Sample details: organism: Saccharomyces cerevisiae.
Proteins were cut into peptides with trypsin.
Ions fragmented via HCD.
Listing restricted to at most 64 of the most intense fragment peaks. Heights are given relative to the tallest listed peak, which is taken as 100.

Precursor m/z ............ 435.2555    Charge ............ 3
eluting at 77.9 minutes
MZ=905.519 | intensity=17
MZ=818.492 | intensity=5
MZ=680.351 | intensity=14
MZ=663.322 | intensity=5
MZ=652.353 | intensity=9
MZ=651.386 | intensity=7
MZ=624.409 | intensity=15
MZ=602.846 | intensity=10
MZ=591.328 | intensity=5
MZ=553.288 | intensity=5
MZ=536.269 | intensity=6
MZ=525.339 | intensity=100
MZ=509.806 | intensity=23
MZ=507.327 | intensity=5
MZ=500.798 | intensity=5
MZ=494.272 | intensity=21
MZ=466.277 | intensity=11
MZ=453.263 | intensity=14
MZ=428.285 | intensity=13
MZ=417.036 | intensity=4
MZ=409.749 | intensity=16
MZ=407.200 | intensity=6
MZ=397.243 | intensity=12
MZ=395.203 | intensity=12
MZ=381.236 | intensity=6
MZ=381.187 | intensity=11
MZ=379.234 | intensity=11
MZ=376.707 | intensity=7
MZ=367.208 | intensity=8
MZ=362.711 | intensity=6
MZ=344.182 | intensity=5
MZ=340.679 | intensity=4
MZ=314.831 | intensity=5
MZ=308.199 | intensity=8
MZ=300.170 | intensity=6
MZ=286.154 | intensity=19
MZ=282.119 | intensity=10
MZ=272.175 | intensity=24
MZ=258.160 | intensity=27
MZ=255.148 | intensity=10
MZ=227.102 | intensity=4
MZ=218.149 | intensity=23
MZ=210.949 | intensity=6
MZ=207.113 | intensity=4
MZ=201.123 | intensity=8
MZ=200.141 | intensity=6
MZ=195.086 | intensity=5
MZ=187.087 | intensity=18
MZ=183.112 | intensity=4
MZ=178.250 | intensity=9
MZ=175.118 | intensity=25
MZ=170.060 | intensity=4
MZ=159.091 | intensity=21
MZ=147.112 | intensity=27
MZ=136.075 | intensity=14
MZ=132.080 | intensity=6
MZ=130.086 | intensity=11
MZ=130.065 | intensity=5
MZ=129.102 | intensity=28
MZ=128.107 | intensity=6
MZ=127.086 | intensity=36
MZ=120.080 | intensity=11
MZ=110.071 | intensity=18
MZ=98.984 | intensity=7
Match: VWLSGHVPPIAK
Confidence: 99%
Runners-up: none in contention
Calculated monoisotopic mass: 1302.7448 Da
Precursor mass error: -0.1 ppm
Share of listed intensity explained: 65%
Backbone bonds with an ion: 10 of 11
Order not fixed by the main ion series: P9-I10
Annotation: Imm-H = 110.071; y1-H2O = 129.102; y1-NH3 = 130.086; y1 = 147.112; Imm-W = 159.091; internal GH = 195.086; y2-H2O = 200.141; y2-NH3 = 201.123; y2 = 218.149; a2 = 258.160; internal WL-CO = 272.175; internal SGH = 282.119; b2 = 286.154; internal WL = 300.170; internal PPI = 308.199; b6^2 = 340.679; internal PPIA = 379.234; internal SGHV = 381.187; y7^2 = 381.236; internal LSGH = 395.203; y8^2 = 409.749; y4 = 428.285; y9^2 = 453.263; y10-H2O^2 = 500.798; y10^2 = 509.806; y5 = 525.339; y11^2 = 602.846; y6 = 624.409; a6 = 652.353; b6 = 680.351; y8 = 818.492; y9 = 905.519